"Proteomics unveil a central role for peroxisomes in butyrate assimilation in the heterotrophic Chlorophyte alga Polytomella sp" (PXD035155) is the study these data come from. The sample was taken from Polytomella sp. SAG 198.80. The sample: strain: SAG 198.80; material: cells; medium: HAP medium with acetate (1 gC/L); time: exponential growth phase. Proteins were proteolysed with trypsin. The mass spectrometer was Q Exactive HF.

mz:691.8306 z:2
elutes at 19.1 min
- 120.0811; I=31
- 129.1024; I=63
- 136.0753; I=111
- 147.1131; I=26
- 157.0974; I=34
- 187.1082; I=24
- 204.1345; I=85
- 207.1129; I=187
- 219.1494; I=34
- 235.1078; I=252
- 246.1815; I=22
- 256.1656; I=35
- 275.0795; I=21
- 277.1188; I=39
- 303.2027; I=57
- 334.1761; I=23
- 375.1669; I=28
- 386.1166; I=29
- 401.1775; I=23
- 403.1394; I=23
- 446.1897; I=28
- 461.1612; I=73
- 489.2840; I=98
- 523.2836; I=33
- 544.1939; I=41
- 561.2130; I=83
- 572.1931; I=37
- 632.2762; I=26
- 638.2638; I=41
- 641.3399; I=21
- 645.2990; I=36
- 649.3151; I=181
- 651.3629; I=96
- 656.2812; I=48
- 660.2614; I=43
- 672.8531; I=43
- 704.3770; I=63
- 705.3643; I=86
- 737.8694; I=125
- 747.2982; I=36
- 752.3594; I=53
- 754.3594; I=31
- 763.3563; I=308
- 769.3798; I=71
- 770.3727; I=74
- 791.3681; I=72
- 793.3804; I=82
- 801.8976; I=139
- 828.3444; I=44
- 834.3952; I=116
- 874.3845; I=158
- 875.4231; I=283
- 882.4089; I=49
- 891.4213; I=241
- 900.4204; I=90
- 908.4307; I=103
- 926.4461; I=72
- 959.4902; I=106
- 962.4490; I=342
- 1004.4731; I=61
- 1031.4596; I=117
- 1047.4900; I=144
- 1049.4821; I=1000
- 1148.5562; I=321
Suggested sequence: YAVSAQNC[Carbamidomethyl]WVGK (99%)
Chemical formula: C61H91N17O18S; Monoisotopic mass: 1381.6449 Da; Error: +1.3 ppm; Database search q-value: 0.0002; Order taken from the database: Y1-A2
Peak annotations:
129.1024 y1-H2O
136.0753 Y immonium
147.1131 y1
157.0974 internal-VG
187.1082 y2-NH3
204.1345 y2
207.1129 a2
235.1078 b2
275.0795 internal-NC[Carbamidomethyl]
303.2027 y3
334.1761 b3
401.1775 internal-SAQN
403.1394 internal-QNC[Carbamidomethyl]
446.1897 internal-C[Carbamidomethyl]WV
461.1612 internal-NC[Carbamidomethyl]W
489.2840 y4
649.3151 y5
763.3563 y6
874.3845 y7-NH3
891.4213 y7
962.4490 y8
1049.4821 y9
1148.5562 y10